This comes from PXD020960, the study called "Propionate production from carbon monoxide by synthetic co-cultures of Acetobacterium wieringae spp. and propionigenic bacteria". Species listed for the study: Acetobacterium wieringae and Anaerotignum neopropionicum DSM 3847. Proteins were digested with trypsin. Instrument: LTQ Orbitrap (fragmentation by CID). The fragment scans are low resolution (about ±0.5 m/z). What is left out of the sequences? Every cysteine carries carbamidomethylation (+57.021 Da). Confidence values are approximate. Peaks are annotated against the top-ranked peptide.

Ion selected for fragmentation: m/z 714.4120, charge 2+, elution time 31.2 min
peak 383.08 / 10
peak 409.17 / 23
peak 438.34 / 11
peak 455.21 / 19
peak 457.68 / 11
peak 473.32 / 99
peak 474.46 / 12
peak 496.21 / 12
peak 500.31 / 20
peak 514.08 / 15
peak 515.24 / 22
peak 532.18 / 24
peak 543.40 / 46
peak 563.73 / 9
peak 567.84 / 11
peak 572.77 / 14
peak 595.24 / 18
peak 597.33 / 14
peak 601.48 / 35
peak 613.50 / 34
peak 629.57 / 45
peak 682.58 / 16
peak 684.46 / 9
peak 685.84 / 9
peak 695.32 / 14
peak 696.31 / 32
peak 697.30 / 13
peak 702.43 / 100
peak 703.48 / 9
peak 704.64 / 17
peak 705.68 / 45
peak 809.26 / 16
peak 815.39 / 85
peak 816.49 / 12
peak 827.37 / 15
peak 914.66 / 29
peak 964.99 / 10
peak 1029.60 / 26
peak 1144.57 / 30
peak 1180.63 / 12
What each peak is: y4-18 = 455.21 | y4 = 473.32 | y4 13C = 474.46 | b5-18 = 496.21 | b5 = 514.08 | y9^2 = 515.24 | y10^2 = 572.77 | b6-18 = 595.24 | y5 = 601.48 | b6 = 613.50 | y11^2 = 629.57 | y6-18 = 684.46 | y12^2 = 685.84 | y6 = 702.43 | y6 13C = 703.48 | p-18^2 = 705.68 | y7 = 815.39 | y7 13C = 816.49 | b8 = 827.37 | y8 = 914.66 | y9 = 1029.60 | y10 = 1144.57 | b11 = 1180.63
Peptide: GLIDDVITKPQTK
How sure: very high
Could also be: n/a
Modifications: none; Calculated monoisotopic mass: 1426.8031 Da; Error: +4.4 ppm; Explained intensity: 70%; Backbone bonds with an ion: 10 of 12; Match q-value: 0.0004; Order taken from the database: P10-Q11, T12-K13